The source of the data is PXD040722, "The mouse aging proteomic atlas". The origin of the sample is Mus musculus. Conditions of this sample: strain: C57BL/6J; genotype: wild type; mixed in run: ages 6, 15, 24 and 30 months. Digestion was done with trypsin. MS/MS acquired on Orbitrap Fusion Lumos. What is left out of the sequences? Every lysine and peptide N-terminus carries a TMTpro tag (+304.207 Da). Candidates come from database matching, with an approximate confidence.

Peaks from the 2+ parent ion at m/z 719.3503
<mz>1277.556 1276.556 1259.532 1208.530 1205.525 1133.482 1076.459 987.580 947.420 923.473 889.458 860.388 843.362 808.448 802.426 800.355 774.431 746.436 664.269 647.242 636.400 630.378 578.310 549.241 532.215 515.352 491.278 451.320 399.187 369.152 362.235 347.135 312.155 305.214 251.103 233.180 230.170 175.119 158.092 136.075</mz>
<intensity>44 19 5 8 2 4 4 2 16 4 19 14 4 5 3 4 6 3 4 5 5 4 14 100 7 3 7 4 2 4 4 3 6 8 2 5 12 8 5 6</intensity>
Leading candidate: GESPVDYD(-h2o)GGR
Est. probability: 0.85
Also possible: something else [0.15]
Formula: C55[13C]7H93N15[15N]2O22 | Monoisotopic mass: 1436.6857 Da | Precursor error: +0.3 ppm | Matched intensity: 64% | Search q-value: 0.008 | Protein: Protein disulfide-isomerase A6 (Pdia6, Q922R8) | Organism: Mus musculus | Measured neutral mass: 1436.686 Da | Order not shown by the fragments: P4-V5, Y7-G10
Interpreted peaks: 549.241: y5 | 889.458: b6 | 947.420: y9 | 860.388: y8 | 578.310: b3 | 305.214: tag ion | 175.119: y1 | 491.278: b2 | 532.215: y5-NH3 | 774.431: b5 | 312.155: int(PVD) | 136.075: imm. Y | 158.092: y1-NH3 | 647.242: y6-NH3 | 362.235: b1 | 369.152: y4-NH3 | 664.269: y6 | 843.362: y8-NH3 | 1076.459: y10 | 746.436: a5 | 399.187: int(SPVD)